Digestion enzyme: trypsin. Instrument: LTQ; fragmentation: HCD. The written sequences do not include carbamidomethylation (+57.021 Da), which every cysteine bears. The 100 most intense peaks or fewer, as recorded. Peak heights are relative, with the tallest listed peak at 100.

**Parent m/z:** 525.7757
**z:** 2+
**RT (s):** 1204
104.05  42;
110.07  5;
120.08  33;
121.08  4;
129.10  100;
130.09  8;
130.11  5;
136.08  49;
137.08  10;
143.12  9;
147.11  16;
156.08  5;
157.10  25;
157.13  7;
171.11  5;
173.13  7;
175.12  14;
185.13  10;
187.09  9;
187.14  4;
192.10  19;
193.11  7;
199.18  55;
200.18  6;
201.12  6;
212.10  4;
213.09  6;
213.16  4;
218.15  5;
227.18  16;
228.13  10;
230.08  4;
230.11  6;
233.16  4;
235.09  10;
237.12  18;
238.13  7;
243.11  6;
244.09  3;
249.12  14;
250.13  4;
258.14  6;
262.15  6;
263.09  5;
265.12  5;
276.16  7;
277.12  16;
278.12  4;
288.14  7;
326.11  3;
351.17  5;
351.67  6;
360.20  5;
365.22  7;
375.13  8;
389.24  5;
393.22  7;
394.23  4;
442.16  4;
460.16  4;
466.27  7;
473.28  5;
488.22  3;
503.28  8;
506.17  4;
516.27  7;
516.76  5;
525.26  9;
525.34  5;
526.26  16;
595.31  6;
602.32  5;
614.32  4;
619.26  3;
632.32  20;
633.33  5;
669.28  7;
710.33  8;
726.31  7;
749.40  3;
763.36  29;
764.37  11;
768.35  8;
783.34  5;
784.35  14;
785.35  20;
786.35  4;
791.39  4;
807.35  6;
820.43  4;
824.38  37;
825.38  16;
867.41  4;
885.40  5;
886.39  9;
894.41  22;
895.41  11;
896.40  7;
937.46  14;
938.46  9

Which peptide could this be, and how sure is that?
ILNDETFAK 0.99

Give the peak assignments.
- imm(F), 120.08
- imm(F) M+1, 121.08
- y1-H2O, 129.10
- y1-NH3, 130.09
- y1-H2O M+1, 130.11
- y1, 147.11
- a2, 199.18
- a2 M+1, 200.18
- y2-NH3, 201.12
- y2, 218.15
- b2, 227.18
- y3, 365.22
- y4, 466.27
- y5, 595.31
- y6, 710.33
- y7-NH3, 807.35
- y7, 824.38
- y7 M+1, 825.38
- y8, 937.46
- y8 M+1, 938.46